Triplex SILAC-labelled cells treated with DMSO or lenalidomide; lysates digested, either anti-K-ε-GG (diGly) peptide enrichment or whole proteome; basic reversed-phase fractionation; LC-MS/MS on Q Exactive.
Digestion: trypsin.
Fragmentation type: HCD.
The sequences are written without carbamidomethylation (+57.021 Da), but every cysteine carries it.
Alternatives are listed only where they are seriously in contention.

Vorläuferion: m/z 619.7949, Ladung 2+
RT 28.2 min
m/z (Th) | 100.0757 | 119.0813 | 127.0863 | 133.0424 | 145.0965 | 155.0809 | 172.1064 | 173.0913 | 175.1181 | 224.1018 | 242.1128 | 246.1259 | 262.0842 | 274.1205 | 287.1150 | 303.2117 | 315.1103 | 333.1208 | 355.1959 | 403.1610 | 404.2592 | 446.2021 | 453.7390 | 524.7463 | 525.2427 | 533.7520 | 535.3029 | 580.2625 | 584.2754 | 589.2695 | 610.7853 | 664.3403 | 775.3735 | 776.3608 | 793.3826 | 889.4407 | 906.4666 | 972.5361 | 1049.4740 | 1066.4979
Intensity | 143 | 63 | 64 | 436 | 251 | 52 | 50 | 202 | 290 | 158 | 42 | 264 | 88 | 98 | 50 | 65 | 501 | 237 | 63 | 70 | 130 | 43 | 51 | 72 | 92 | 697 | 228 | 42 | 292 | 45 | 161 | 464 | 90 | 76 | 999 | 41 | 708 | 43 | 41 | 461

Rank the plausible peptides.
  ATCLEEMTKR, very strong

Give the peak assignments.
175.1181 y1 | 303.2117 y2 | 404.2592 y3 | 535.3029 y4 | 664.3403 y5 | 793.3826 y6 | 906.4666 y7 | 453.7390 y7++ | 1066.4979 y8 | 533.7520 y8++ | 584.2754 y9++ | 173.0913 b2 | 333.1208 b3 | 446.2021 b4 | 775.3735 y6-H2O | 776.3608 y6-NH3 | 889.4407 y7-NH3 | 1049.4740 y8-NH3 | 524.7463 y8-H2O++ | 525.2427 y8-NH3++ | 155.0809 b2-H2O | 315.1103 b3-H2O | 145.0965 a2 | 610.7853 parent-H2O++ | 246.1259 internal CL-CO | 262.0842 internal TC | 274.1205 internal CL | 403.1610 internal CLE | 133.0424 imm(C(cam))

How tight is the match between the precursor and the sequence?
A theoretical m/z of 619.7970 puts the error at -3.4 ppm.

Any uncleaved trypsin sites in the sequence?
1 left uncut: after K9.

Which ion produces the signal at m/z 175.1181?
The signal at m/z 175.1181 corresponds to y1, namely the last residue (R), charge 1+.

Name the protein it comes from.
Queuine tRNA-ribosyltransferase catalytic subunit 1 (QTRT1, Q9BXR0), residues 211 to 220.